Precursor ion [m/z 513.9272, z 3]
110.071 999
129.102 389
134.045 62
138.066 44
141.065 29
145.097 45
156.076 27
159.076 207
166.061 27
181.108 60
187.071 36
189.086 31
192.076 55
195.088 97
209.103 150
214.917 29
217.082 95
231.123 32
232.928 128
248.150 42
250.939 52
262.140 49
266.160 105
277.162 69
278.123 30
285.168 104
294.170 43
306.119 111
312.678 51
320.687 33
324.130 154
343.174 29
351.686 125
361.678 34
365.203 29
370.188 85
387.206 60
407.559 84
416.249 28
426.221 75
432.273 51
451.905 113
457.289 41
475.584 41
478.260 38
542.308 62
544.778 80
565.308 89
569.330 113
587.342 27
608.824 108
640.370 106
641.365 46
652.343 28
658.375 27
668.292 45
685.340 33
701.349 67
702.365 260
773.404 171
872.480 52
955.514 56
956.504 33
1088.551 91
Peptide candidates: {"DAHKSEVAHRFKD": "99%"}
Molecular formula: C66H102N22O21; Calculated mass: 1538.7590 Da; Protein: Albumin (ALB, P02768); Protein positions: 25-37; Organism: Homo sapiens; Measured neutral mass: 1538.760 Da
Annotation: 110.071 imm(H); 702.365 y5; 159.076 a2; 773.404 y6; 324.130 b3; 209.103 int(AH); 351.686 y5^2+; 569.330 int(HRFK); 451.905 y11^3+; 306.119 b3-H2O; 608.824 y10^2+; 266.160 int(HK); 217.082 int(SE); 1088.551 y9; 565.308 y4; 544.778 y9^2+; 134.045 y1; 387.206 y6^2+; 181.108 int(AH-CO); 872.480 y7; 432.273 int(RFK); 262.140 y2; 668.292 b6; 475.584 y12^3+; 187.071 b2; 685.340 y5-NH3; 189.086 int(SE-CO); 343.174 y5-NH3^2+; 365.203 int(AHR)

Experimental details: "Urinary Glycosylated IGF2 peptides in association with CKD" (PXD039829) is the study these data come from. The sample originates from Homo sapiens. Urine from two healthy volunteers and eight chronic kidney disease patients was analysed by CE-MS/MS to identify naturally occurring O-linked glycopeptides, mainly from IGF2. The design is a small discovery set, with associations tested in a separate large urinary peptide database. Protease treatment was omitted before the peptides were measured.